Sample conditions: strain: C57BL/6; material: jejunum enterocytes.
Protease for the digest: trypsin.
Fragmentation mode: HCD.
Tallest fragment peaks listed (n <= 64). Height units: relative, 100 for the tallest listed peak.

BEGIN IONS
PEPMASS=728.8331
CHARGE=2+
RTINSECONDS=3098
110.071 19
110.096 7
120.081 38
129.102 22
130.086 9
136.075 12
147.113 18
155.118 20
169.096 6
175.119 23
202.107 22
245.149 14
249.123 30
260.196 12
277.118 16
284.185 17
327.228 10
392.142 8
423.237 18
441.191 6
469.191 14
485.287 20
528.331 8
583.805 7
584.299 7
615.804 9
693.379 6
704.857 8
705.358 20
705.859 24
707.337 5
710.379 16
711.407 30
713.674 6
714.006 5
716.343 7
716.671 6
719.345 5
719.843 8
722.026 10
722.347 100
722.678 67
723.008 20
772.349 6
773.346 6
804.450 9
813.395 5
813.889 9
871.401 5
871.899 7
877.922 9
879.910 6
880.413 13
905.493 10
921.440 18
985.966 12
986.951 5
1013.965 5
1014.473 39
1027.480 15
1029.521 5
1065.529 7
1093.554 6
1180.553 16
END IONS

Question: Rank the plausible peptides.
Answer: FEDC(+57.02)TSENTLIK
Confidence: 99%

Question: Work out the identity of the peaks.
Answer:
Imm-F: 120.08
a2: 249.12
y1-H2O: 129.10
y1: 147.11
y10: 1180.55
b2: 277.12
y2: 260.20
y8: 905.49
y7: 804.45
y1-NH3: 130.09
b3: 392.14
y9: 1065.53

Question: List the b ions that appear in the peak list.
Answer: b2 and b3.